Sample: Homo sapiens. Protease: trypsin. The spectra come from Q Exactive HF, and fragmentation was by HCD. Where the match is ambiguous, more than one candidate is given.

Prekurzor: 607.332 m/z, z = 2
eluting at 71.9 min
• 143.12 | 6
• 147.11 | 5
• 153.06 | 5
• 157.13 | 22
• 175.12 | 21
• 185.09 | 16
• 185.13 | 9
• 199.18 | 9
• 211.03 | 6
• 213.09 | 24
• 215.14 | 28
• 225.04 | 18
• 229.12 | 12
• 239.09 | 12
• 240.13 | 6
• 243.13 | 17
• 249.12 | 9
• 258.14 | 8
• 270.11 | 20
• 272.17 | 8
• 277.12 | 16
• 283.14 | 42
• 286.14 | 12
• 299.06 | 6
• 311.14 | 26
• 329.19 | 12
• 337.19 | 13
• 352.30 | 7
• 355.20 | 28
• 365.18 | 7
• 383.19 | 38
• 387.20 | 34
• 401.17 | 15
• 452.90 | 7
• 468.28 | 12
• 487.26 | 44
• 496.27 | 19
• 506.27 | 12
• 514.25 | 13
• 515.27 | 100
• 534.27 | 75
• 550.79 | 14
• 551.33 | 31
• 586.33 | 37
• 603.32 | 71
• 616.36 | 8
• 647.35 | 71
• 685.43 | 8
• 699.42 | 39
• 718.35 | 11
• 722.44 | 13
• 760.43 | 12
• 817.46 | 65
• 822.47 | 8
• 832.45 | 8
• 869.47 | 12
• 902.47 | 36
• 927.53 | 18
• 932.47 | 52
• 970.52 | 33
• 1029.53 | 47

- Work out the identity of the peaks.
  y1 (175.12) | y3 (387.20) | y4 (534.27) | y5 (647.35) | y6 (760.43) | y7 (817.46) | y8 (932.47) | y9 (1029.53) | y9++ (515.27) | y10++ (550.79) | b2 (185.13) | y9-H2O++ (506.27) | a2 (157.13) | PDG internal (270.11) | DGL internal (286.14) | PDGL internal (383.19) | PDGLI internal (496.27)

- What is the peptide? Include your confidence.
  LAPDGLIFPDR (confidence 0.99)

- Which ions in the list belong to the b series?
  b2.

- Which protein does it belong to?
  Protein arginine N-methyltransferase 1 (PRMT1, Q99873), residues 185 to 195.